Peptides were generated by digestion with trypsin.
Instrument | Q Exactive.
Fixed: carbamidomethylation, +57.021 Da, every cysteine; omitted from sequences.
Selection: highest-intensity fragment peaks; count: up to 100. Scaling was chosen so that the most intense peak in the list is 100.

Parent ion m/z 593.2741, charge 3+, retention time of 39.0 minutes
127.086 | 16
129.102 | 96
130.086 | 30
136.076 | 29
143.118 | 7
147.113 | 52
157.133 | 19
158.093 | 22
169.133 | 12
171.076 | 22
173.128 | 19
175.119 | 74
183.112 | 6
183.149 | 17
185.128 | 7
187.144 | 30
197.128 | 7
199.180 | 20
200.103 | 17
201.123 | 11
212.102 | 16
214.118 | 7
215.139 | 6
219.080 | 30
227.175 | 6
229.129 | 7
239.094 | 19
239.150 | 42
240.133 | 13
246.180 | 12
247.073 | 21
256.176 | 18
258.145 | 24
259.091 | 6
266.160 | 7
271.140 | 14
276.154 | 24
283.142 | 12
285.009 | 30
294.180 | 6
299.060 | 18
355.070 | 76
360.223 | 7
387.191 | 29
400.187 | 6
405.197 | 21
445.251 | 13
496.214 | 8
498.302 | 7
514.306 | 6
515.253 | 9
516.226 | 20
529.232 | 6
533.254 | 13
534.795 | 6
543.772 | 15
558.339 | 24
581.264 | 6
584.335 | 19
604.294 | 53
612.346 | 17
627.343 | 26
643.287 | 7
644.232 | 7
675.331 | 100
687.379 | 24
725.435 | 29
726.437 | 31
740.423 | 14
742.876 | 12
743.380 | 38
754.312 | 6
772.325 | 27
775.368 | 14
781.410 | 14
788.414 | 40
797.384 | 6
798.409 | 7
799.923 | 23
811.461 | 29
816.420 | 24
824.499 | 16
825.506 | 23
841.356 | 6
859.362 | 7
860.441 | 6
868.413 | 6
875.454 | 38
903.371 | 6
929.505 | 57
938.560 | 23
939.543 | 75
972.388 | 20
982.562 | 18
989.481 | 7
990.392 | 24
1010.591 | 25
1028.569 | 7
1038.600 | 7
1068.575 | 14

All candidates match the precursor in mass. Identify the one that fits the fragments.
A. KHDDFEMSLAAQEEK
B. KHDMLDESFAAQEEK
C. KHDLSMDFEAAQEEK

A fits best. Matching b and y ions: 14 for A, 7 for B and 7 for C.

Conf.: confident
Explained peaks: y(6) (675.331), y(1)-H2O (129.102), y(5) (604.294), y(1) (147.113), y(7) (788.414), y(8) (875.454), y(1)-NH3 (130.086), y(3)-H2O (387.191), b(6) (772.325), b(8) (990.392), y(2)-H2O (258.145), y(2) (276.154), y(3) (405.197), y(4)-NH3 (516.226), b(8)-H2O (972.388), int. AAQ (271.140), y(4) (533.254), y(4)-H2O (515.253), b(4) (496.214), b(5) (643.287), b(2) (266.160), b(6)-H2O (754.312), b(7) (903.371)